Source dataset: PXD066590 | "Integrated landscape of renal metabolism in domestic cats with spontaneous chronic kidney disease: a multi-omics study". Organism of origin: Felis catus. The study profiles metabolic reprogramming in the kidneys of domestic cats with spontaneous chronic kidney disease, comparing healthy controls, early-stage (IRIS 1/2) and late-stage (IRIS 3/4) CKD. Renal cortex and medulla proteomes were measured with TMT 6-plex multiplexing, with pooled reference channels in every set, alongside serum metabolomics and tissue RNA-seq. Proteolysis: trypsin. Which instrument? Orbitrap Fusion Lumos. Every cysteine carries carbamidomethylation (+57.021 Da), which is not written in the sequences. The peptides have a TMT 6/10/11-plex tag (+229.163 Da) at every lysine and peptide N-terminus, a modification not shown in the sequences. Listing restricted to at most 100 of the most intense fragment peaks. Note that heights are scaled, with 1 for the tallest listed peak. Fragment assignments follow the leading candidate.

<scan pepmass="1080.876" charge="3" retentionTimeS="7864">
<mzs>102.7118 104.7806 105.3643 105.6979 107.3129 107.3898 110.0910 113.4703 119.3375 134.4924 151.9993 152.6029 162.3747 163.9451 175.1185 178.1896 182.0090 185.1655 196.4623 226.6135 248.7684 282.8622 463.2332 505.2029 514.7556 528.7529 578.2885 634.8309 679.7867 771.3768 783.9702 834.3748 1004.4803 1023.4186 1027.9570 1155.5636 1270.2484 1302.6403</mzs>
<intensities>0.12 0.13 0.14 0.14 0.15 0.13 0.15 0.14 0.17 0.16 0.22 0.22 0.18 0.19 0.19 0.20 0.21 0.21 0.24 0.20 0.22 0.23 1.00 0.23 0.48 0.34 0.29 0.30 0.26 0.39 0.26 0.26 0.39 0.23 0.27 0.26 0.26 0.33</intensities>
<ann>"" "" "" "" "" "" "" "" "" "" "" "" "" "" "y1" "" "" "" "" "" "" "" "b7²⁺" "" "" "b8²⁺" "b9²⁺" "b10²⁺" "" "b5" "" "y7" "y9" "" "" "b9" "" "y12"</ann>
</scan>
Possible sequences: {"SHSTEPGMVLTLGQGDVGQLGLGENVMER": "fairly confident, 90%"}
Formula: C133[13C]4H227N38[15N]O47S2
Bonds covered: 9 of 28
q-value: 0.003
Species: Felis catus
Order taken from the database: S1-E5, P6-G7, T11-V17, G18-L20, G21-L22, G23-E28